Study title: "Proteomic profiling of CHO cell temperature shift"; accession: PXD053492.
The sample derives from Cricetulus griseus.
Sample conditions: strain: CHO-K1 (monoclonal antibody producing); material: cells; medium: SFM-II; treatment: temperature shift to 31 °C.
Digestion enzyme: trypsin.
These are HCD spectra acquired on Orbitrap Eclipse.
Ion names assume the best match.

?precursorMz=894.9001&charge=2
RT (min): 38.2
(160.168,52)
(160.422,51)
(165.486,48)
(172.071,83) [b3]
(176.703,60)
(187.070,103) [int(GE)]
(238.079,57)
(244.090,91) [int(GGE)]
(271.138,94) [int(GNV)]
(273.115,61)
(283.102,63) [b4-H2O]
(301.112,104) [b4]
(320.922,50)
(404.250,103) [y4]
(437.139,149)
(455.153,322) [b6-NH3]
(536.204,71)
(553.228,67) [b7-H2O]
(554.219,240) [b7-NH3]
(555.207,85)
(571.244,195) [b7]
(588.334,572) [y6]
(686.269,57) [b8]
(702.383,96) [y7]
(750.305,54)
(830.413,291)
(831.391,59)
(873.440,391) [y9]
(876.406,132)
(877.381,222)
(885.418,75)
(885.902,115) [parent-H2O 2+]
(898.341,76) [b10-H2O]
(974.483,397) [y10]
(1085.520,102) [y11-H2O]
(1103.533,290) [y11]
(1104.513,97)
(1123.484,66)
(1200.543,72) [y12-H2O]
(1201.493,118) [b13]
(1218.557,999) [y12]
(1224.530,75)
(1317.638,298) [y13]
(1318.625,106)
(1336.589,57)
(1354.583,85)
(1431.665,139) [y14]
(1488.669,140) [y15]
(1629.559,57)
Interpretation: GGGEGNVDETGNNPSGSLK
Confidence: secure
Mods: none; Molecular formula: C70H113N23O32; Precursor neutral mass: 1787.786 Da; Residues the ladder does not order: G11-N12, P14-S15, G16-K19